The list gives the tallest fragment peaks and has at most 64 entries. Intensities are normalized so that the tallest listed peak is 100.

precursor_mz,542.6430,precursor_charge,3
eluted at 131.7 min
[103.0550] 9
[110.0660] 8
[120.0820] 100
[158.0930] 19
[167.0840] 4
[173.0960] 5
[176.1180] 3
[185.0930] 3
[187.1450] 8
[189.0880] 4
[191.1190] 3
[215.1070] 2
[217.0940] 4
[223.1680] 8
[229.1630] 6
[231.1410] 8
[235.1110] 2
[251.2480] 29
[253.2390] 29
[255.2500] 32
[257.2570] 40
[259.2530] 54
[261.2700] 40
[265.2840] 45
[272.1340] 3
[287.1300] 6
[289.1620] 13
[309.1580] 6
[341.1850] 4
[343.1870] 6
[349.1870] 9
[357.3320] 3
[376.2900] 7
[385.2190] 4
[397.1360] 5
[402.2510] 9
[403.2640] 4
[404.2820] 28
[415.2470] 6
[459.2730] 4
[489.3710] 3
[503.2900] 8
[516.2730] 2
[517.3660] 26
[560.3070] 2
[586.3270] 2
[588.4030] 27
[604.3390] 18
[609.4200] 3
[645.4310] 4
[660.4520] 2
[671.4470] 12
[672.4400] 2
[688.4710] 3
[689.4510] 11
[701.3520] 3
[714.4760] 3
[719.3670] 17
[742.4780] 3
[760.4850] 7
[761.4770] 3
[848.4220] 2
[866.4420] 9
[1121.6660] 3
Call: [TMTpro]-VLATAFDTTLGGR (99%)
Mods: a TMTpro tag on the N-terminus; Elemental formula: C66[13C]7H121N17[15N]2O22; Monoisotopic mass: 1624.9109 Da; Precursor mass error: -2.3 ppm; Explained intensity: 44%; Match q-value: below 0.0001; Measured neutral mass: 1624.907 Da; Residues whose order the peaks leave open: G11-R13
Interpreted peaks:
| m/z | ion |
|---|---|
| 289.1620 | y3 +GGR |
| 402.2510 | y4 +L |
| 503.2900 | y5 +T |
| 604.3390 | y6 +T |
| 719.3670 | y7 +D |
| 866.4420 | y8 +F |
| 404.2820 | b1 +[TMTpro]-V |
| 517.3660 | b2 +L |
| 588.4030 | b3 +A |
| 689.4510 | b4 +T |
| 760.4850 | b5 +A |
| 158.0930 | y1-NH3 |
| 272.1340 | y3-NH3 |
| 385.2190 | y4-NH3 |
| 586.3270 | y6-H2O |
| 701.3520 | y7-H2O |
| 848.4220 | y8-H2O |
| 671.4470 | b4-H2O |
| 742.4780 | b5-H2O |
| 376.2900 | a1 |
| 489.3710 | a2 |
| 120.0820 | F immonium |

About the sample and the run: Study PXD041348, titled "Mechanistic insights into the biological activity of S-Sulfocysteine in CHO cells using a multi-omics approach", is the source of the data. The sample originates from Cricetulus griseus. Experimental condition: run type: fraction series; strain: CHO-K1 GS; material: cells; extract: tryptic peptides, high pH reversed-phase fraction; fraction: fraction 4. Proteolytic enzyme: trypsin. Mass spectrometer: timsTOF Pro.